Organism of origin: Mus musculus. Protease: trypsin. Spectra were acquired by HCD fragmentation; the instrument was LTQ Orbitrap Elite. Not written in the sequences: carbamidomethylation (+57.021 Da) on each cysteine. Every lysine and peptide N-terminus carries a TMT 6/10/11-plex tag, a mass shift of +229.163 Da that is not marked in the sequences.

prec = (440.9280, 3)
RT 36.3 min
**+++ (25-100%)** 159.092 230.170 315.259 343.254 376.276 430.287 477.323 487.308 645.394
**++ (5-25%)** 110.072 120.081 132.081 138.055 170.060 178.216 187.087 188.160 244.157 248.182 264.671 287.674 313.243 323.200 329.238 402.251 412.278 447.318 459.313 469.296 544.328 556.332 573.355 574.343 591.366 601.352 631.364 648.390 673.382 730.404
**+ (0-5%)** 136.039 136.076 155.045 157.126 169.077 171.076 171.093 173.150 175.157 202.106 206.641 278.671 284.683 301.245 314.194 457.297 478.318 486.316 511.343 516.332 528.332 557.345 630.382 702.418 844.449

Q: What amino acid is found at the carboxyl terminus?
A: K, that is, lysine.

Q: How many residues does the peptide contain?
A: It has 8 residues.

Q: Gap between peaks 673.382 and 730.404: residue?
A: For a gap of 57.022, the match is glycine (G), with residue mass 57.021.

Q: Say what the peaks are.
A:
m/z 376.276: y1
m/z 477.323: y2
m/z 591.366: y3
m/z 648.390: y4
m/z 343.254: b1
m/z 430.287: b2
m/z 487.308: b3
m/z 673.382: b4
m/z 730.404: b5
m/z 844.449: b6
m/z 573.355: y3-H2O
m/z 574.343: y3-NH3
m/z 287.674: y3-NH3^2+
m/z 630.382: y4-H2O
m/z 631.364: y4-NH3
m/z 412.278: b2-H2O
m/z 469.296: b3-H2O
m/z 315.259: a1
m/z 459.313: a3
m/z 645.394: a4
m/z 702.418: a5
m/z 159.092: imm. W
m/z 230.170: whole tag

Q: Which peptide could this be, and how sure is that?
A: ISGWGNTK [99%]

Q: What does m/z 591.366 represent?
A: m/z 591.366 is assigned as y3, that is, the last 3 residues (NTK), charge 1+.